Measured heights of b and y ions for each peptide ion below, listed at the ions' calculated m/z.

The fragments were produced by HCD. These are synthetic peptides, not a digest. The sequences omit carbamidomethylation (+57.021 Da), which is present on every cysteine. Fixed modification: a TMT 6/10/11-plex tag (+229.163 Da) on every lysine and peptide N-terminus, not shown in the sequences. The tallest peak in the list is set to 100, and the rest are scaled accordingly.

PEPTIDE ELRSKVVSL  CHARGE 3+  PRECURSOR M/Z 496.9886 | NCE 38
132.10   33 <y1>
219.13   71 <y2>
314.70   27 <b3^2>
318.20   4 <y3>
359.21   73 <b1>
472.30   21 <b2>
509.33   42 <y7^2>
536.85   8 <b5^2>
565.88   100 <y8^2>
586.38   17 <b6^2>
635.92   4 <b7^2>
679.43   2 <b8^2>
715.43   6 <b4>
774.53   2 <y5>
861.56   8 <y6>

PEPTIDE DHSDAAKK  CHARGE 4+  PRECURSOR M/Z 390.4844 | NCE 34
241.63   42 <b2^2>
285.15   11 <b3^2>
342.66   37 <b4^2>
345.20   40 <b1>
367.27   25 <y2^2>
376.28   26 <y1>
378.18   4 <b5^2>
402.79   50 <y3^2>
438.31   100 <y4^2>
482.26   34 <b2>
495.82   66 <y5^2>
539.34   51 <y6^2>
684.32   5 <b4>

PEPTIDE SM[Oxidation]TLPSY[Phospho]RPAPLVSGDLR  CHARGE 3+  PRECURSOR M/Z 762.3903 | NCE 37
175.12   13 <y1>
288.20   100 <y2>
317.20   5 <b1>
428.75   1 <y8^2>
464.24   1 <b2>
547.28   3 <y5>
565.29   2 <b3>
631.30   2 <b8^2>
646.35   2 <y6>
678.37   4 <b4>
804.40   4 <y14^2>
856.49   5 <y8>
860.94   4 <y15^2>
911.47   1 <y16^2>
999.48   5 <b16^2>
1024.58   6 <y10>

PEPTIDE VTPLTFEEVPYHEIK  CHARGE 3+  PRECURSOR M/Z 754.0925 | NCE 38
329.24   32 <b1>
376.28   79 <y1>
378.23   95 <y4^2>
430.29   62 <b2>
459.77   14 <y5^2>
489.36   100 <y2>
508.29   39 <y6^2>
557.83   9 <y7^2>
618.40   99 <y3>
640.42   50 <b4>
741.47   80 <b5>
755.46   53 <y4>
821.94   1 <b12^2>
888.54   25 <b6>
918.52   19 <y5>
943.00   1 <b14^2>
1015.58   69 <y6>
1017.58   37 <b7>
1114.65   4 <y7>
1146.62   59 <b8>
1243.69   2 <y8>
1245.69   18 <b9>
1372.73   1 <y9>
1505.81   1 <b11>

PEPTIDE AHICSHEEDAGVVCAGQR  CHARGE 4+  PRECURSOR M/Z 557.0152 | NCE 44
175.12   53 <y1>
219.64   5 <b2^2>
276.18   3 <b3^2>
296.14   4 <y5^2>
301.21   25 <b1>
355.51   2 <b7^3>
356.19   9 <b4^2>
360.20   38 <y3>
398.52   2 <b8^3>
399.71   7 <b5^2>
431.24   64 <y4>
436.87   15 <b9^3>
438.27   61 <b2>
459.23   18 <y9^2>
460.55   2 <b10^3>
468.24   34 <b6^2>
532.76   45 <b7^2>
551.35   33 <b3>
591.27   100 <y5>
597.28   38 <b8^2>
645.79   12 <y12^2>
654.80   88 <b9^2>
690.34   52 <y6>
711.38   36 <b4>
718.82   29 <b11^2>
798.41   36 <b5>
917.46   3 <y9>
935.47   9 <b6>

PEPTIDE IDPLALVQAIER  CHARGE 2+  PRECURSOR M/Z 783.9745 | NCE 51
175.12   61 <y1>
304.16   11 <y2>
343.25   31 <b1>
417.25   5 <y3>
458.28   100 <b2>
488.28   8 <y4>
555.33   24 <b3>
616.34   5 <y5>
668.42   38 <b4>
715.41   4 <y6>
739.46   60 <b5>
828.49   4 <y7>
852.54   19 <b6>
899.53   3 <y8>
951.61   3 <b7>
1012.61   1 <y9>
1109.67   20 <y10>

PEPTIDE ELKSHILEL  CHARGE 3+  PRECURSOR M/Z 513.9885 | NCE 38
132.10   2 <y1>
261.14   1 <y2>
359.21   1 <b1>
415.28   5 <b3^2>
458.80   26 <b4^2>
527.33   100 <b5^2>
583.87   12 <b6^2>
640.41   3 <b7^2>
704.93   1 <b8^2>

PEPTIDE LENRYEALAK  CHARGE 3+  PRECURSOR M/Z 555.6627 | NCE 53
343.25   100 <b1>
371.72   13 <b4^2>
376.28   70 <y1>
447.31   79 <y2>
453.26   4 <b5^2>
472.30   93 <b2>
517.78   16 <b6^2>
560.40   13 <y3>
586.34   44 <b3>
631.43   14 <y4>
760.48   5 <y5>
1034.55   5 <b6>
1105.58   4 <b7>